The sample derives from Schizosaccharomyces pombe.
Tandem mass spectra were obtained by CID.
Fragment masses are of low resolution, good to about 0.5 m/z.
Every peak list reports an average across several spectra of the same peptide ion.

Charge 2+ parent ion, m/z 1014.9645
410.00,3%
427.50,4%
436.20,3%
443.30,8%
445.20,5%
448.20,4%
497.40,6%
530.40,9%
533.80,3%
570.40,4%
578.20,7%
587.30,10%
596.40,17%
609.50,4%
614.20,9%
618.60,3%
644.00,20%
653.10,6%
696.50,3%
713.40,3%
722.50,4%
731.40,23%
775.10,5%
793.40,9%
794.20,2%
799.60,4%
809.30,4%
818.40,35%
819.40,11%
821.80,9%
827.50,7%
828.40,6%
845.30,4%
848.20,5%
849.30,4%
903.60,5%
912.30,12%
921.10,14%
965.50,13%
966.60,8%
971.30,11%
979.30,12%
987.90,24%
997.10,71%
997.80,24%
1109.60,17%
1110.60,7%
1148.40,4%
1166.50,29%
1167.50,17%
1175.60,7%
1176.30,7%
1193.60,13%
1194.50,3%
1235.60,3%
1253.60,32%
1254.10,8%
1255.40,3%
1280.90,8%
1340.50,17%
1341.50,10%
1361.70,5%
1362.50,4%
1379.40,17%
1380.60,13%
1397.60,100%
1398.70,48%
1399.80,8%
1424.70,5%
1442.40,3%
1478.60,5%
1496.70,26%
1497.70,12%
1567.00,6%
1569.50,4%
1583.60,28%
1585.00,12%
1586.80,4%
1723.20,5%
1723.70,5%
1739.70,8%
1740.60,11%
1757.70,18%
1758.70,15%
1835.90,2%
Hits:
1. STGSLSVGSSGSGFSSGGSGNPR, probability 99%
Share of listed intensity explained: 56% | Bond coverage: 15 of 22 | Protein: Protein sts5 (sts5, O74454) | Protein positions: 261-283 | Order not fixed by the main ion series: S1-T2, G3-L5, S12-G13, S16-G17, G20-N21, P22-R23
Annotated peaks: 443.30 [y4+]; 530.40 [y5+]; 587.30 [y6+]; 614.20 [b7-H2O+]; 713.40 [y8-H2O+]; 731.40 [y8+]; 818.40 [y9+]; 819.40 [y9+ 13C]; 845.30 [b10-H2O+]; 921.10 [y21++]; 965.50 [y10+]; 966.60 [y10+ 13C]; 1109.60 [y12+]; 1110.60 [y12+ 13C]; 1166.50 [y13+]; 1167.50 [y13+ 13C]; 1193.60 [b14-H2O+]; 1194.50 [b14-H2O+ 13C]; 1235.60 [y14-H2O+]; 1253.60 [y14+]; 1340.50 [y15+]; 1341.50 [y15+ 13C]; 1397.60 [y16+]; 1398.70 [y16+ 13C]; 1424.70 [b17-H2O+]; 1478.60 [y17-H2O+]; 1496.70 [y17+]; 1497.70 [y17+ 13C]; 1583.60 [y18+]; 1586.80 [b19+]; 1739.70 [b21-H2O+]; 1757.70 [b21+]; 1758.70 [b21+ 13C]